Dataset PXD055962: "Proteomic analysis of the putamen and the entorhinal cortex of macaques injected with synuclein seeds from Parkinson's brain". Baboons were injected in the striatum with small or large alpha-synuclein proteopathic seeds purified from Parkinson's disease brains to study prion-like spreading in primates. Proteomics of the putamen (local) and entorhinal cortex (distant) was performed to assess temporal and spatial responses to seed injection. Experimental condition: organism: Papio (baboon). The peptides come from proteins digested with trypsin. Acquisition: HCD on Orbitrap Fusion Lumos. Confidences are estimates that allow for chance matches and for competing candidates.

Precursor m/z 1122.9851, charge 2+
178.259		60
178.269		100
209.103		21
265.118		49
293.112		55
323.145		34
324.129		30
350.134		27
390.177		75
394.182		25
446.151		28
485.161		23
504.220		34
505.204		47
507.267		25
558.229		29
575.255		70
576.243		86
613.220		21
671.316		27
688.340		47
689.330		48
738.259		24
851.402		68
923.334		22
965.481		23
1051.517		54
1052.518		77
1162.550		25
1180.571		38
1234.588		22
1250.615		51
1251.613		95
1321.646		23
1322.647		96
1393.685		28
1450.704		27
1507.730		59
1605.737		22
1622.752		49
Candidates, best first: {"YEGSGEDGGAAAQ[+0.9840]SLYIANHAY": "fairly high"}
Calculated mass: 2243.9607 Da | Mass error: -2.3 ppm | Backbone bonds with an ion: 15 of 21 | Protein match: Fructose-bisphosphate aldolase (ALDOC, A0A096P398) | Location: 343-364 | Observed mass: 2243.956 Da | Order not shown by the fragments: Y1-E2, S4-E6, S14-L15, H20-Y22
Annotated peaks: y12 (1322.65), y11 (1251.61), y3 (390.18), y5 (575.26), y7 (851.40), y15 (1507.73), b2 (293.11), y9 (1051.52), a2 (265.12), y16 (1622.75), y6 (688.34), y10 (1180.57), int ANH (323.15), y4 (504.22), y5-NH3 (558.23), y13 (1393.69), y6-NH3 (671.32), b3 (350.13), y14 (1450.70), y10-H2O (1162.55), int ANHA (394.18), b7 (738.26), y16-NH3 (1605.74), y11-NH3 (1234.59), b10 (923.33), int HA (209.10)